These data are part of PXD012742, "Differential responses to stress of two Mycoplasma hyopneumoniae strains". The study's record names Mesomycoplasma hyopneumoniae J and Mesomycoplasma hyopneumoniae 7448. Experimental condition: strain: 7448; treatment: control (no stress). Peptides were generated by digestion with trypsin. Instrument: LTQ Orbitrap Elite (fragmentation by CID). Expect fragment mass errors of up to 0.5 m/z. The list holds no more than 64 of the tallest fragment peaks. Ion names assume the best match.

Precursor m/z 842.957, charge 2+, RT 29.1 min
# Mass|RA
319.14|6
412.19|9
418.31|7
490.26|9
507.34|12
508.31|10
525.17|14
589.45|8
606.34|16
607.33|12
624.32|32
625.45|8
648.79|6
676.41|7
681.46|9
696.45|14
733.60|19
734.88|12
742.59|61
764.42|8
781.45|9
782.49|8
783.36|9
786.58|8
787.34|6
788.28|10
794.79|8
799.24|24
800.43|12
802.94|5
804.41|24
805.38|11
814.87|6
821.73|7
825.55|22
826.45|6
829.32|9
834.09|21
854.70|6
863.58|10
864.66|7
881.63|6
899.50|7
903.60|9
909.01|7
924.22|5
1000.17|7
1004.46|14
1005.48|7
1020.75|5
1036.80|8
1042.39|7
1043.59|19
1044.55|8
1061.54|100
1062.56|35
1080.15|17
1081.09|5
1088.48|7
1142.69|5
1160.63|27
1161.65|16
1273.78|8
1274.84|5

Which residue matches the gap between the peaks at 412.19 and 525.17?
The gap amounts to 112.98; the matching residue is leucine or isoleucine (L/I) at residue mass 113.08.

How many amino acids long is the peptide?
16 residues.

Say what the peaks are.
y10 = 1061.54; y14 2+ = 742.59; y10 iso1 = 1062.56; b6 = 624.32; y11 = 1160.63; y7 = 804.41; p-H2O 2+ = 834.09; y10-H2O = 1043.59; b6-H2O = 606.34; y11 iso1 = 1161.65; y9 = 1004.46; b5 = 525.17; b5-H2O = 507.34; y7 iso1 = 805.38; b9-H2O = 863.58; b4 = 412.19; b7 = 681.46; y10-H2O iso1 = 1044.55; y12 = 1273.78; b8-H2O = 764.42; b6 iso1 = 625.45; y6 = 676.41; y9 iso1 = 1005.48; b9-H2O iso1 = 864.66; y4 = 418.31; b9 = 881.63; y3 = 319.14; y12 iso1 = 1274.84; y11-H2O = 1142.69

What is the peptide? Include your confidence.
SNPILVGTVQEEVGSR [near certain]

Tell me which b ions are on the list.
b4, b5, b6, b7 and b9.

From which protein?
Putative aminopeptidase (MHJ_0125, Q4AAK4, Mesomycoplasma hyopneumoniae), residues 201 to 216.

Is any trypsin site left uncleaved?
Missed cleavages: none.